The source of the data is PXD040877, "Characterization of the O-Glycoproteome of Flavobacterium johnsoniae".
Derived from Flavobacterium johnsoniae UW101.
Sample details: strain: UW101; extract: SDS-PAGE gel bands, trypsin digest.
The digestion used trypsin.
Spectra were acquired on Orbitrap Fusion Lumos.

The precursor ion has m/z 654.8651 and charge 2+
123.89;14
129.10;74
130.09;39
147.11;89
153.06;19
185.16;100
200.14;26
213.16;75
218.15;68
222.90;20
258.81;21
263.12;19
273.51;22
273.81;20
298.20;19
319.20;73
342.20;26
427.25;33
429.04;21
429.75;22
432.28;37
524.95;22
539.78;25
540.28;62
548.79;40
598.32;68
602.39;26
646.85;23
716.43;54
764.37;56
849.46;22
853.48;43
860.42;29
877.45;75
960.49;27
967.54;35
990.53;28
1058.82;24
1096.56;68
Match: IVENHNGIITAK 99%
PTMs: none
Monoisotopic mass: 1307.7197 Da
Intensity explained: 81%
Organism: Flavobacterium johnsoniae
What each peak is:
147.11 y1 +K
218.15 y2 +A
319.20 y3 +T
432.28 y4 +I
602.39 y6 +GI
716.43 y7 +N
853.48 y8 +H
427.25 y8^2
967.54 y9 +N
1096.56 y10 +E
548.79 y10^2
598.32 y11^2 +V
213.16 b2 +IV
342.20 b3 +E
764.37 b7
877.45 b8 +I
990.53 b9 +I
129.10 y1-H2O
130.09 y1-NH3
200.14 y2-H2O
539.78 y10-H2O^2
540.28 y10-NH3^2
860.42 b8-NH3
185.16 a2
849.46 a8